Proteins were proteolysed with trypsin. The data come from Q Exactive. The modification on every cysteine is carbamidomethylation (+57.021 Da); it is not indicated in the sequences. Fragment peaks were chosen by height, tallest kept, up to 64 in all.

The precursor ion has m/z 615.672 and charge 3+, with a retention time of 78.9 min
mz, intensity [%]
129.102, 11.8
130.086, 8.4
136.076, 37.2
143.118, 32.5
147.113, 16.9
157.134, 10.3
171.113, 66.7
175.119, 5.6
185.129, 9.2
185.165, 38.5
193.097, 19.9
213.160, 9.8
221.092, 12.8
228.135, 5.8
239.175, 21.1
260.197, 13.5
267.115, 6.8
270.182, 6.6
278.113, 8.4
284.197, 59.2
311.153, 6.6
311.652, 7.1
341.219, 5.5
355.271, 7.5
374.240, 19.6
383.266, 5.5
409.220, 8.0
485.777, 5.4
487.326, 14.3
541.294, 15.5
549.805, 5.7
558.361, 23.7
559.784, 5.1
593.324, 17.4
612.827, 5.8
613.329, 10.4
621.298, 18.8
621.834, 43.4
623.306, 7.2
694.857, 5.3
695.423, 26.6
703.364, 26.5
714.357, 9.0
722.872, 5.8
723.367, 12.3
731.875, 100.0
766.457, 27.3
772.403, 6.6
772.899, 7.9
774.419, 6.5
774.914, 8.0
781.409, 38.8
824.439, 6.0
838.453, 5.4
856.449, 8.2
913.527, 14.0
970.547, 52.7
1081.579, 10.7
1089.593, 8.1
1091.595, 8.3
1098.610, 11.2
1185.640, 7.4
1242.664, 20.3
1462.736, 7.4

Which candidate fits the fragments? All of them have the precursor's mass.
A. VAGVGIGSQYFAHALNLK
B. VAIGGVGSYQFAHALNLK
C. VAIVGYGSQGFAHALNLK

Option C: VAIVGYGSQGFAHALNLK. Matched b and y fragment ions: 10 for A, 12 for B and 23 for C.

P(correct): 99%
Peaks accounted for: y1-18 at 129.102, y1-17 at 130.086, imm(Y) at 136.076, a2 at 143.118, y1 at 147.113, AI-28 internal at 157.134, b2 at 171.113, AI internal at 185.129, IV-28 internal at 185.165, GY-28 internal at 193.097, IV internal at 213.160, GY internal at 221.092, LN internal at 228.135, y2 at 260.197, IVG internal at 270.182, GYG internal at 278.113, b3 at 284.197, LNL internal at 341.219, a4 at 355.271, y3 at 374.240, b4 at 383.266, y9^2 at 485.777, y4 at 487.326, y10-17^2 at 541.294, y10^2 at 549.805, y5 at 558.361, y11^2 at 593.324, y12-18^2 at 612.827, y12^2 at 621.834, y13-17^2 at 694.857, y6 at 695.423, y13^2 at 703.364, y14-18^2 at 722.872, y14-17^2 at 723.367, y14^2 at 731.875, y7 at 766.457, y15-18^2 at 772.403, y15-17^2 at 772.899, y15^2 at 781.409, y8 at 913.527, y9 at 970.547, y10-17 at 1081.579, y10 at 1098.610, y11 at 1185.640, y12 at 1242.664, y14 at 1462.736